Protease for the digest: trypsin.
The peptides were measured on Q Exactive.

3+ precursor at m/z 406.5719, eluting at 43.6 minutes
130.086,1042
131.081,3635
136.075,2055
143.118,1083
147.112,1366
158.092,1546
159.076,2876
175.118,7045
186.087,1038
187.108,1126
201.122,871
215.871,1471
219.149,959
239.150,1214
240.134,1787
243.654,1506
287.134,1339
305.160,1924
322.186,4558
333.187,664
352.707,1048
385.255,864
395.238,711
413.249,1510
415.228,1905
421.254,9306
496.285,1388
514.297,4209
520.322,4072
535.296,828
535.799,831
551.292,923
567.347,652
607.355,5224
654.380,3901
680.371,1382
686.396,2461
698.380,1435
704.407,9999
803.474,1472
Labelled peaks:
- 175.118: y1 +R
- 322.186: y2 +F
- 421.254: y3 +V
- 520.322: y4 +V
- 607.355: y5 +S
- 704.407: y6 +P
- 352.707: y6 2+
- 803.474: y7 +V
- 159.076: b2 +TG
- 287.134: b3 +Q
- 415.228: b4 +K
- 514.297: b5 +V
- 698.380: b7 +PS
- 158.092: y1-NH3
- 305.160: y2-NH3
- 686.396: y6-H2O
- 496.285: b5-H2O
- 680.371: b7-H2O
- 131.081: a2
- 186.087: internal-GQ
- 187.108: internal-SV
- 413.249: internal-GQKV
Leading candidate: TGQKVPSVVFR
ID confidence: confident
Measured neutral mass: 1216.694 Da
Residues the ladder does not order: T1-G2